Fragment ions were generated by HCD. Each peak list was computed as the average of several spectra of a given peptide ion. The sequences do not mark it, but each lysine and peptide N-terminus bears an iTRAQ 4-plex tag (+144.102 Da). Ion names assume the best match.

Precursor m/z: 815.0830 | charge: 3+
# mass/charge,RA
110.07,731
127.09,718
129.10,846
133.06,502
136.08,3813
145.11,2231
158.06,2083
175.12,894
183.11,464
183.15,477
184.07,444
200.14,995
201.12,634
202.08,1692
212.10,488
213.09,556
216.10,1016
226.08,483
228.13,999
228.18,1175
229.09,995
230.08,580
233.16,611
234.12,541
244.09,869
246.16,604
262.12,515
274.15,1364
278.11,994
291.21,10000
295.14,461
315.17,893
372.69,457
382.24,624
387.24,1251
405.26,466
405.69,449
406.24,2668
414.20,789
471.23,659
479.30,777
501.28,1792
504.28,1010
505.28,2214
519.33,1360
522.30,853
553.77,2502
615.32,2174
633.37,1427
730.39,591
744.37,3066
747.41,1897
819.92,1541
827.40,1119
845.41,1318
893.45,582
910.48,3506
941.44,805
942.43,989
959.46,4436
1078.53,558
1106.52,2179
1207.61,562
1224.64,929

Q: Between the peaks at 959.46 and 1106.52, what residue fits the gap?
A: The observed gap, 147.06, agrees with the residue mass of phenylalanine (F), 147.07.

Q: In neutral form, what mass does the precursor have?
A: Take the m/z, subtract 1.00728, multiply what remains by 3, and you get 2442.227 Da.

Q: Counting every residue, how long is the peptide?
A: The peptide is 18 residues long.

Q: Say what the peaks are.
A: immonium Y at 136.08; intact tag at 145.11; internal IS-H2O at 183.11; internal SN-H2O at 184.07; internal IN-CO at 200.14; internal IS at 201.12; internal SN at 202.08; internal TN at 216.10; internal NE-H2O at 226.08; internal IN at 228.13; internal NN at 229.09; internal NF-CO at 234.12; internal NE at 244.09; a1 at 246.16; internal NF at 262.12; b1 at 274.15; internal YN at 278.11; y1 at 291.21; internal ISN at 315.17; b2 at 387.24; y2 at 406.24; internal INNE at 471.23; b3 at 501.28; y3 at 519.33; b4 at 615.32; y4 at 633.37; y5-NH3 at 730.39; b5 at 744.37; y5 at 747.41; b6-H2O at 827.40; b6 at 845.41; y6-NH3 at 893.45; y6 at 910.48; b7-H2O at 941.44; b7-NH3 at 942.43; b7 at 959.46; a8 at 1078.53; b8 at 1106.52; y9-NH3 at 1207.61; y9 at 1224.64

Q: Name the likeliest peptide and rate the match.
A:
#1 EINNETNFISNIYNNLDK - near certain, 99%

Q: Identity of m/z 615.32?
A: The signal at m/z 615.32 is annotated b4: the first 4 residues (EINN), charge 1+.

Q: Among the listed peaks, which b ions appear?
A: b1, b2, b3, b4, b5, b6, b7 and b8.

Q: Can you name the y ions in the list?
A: y1, y2, y3, y4, y5, y6 and y9.